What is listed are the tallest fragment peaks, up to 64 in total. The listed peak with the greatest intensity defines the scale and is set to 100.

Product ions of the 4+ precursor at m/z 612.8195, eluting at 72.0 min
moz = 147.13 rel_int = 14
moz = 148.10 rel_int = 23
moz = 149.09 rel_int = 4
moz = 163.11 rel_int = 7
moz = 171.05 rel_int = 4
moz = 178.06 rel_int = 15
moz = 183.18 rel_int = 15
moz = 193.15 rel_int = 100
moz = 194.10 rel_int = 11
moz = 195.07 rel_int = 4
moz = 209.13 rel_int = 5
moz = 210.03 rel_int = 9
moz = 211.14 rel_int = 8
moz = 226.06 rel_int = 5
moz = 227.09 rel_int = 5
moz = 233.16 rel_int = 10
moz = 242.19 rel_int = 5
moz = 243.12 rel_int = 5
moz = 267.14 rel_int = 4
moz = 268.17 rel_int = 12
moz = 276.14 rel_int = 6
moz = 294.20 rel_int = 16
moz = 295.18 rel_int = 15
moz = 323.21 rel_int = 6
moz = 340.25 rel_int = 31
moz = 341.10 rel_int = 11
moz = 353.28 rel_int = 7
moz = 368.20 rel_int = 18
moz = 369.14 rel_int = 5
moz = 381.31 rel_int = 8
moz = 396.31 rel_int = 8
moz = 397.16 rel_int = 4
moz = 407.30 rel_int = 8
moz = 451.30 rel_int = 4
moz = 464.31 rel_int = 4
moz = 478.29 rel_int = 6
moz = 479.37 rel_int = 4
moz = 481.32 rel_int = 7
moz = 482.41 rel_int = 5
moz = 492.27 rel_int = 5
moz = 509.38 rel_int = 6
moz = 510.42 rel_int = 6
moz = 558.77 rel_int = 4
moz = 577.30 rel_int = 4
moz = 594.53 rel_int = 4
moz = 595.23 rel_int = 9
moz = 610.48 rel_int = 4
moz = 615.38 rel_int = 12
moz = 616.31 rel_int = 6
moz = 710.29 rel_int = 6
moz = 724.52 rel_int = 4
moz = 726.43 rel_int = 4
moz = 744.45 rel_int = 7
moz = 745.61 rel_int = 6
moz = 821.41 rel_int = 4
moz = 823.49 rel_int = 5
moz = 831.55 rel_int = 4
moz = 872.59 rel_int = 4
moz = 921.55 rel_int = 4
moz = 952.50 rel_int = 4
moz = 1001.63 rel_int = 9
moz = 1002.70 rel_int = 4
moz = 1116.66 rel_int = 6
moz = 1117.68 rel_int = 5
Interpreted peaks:
- 147.13: y1 +K
- 294.20: y2 +F
- 407.30: y3 +L
- 478.29: y4 +A
- 615.38: y5 +H
- 744.45: y6 +E
- 872.59: y7 +Q
- 1001.63: y8 +E
- 1116.66: y9 +D
- 558.77: y9²⁺
- 368.20: b2 +(+57.02)-YF
- 481.32: b3 +I
- 724.52: b12²⁺
- 726.43: y6-H2O
- 193.15: a1
- 340.25: a2
- 369.14: b2 iso1
- 616.31: y5 iso1
- 1002.70: y8 iso1
- 1117.68: y9 iso1
Hits:
  (+57.02)-YFIKPLGLTNQDEQEHALFK - likely
Observed mass: 2447.249 Da

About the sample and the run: Digestion of the proteins employed trypsin. Ions fragmented via HCD. Fragment m/z values are accurate only to about 0.5.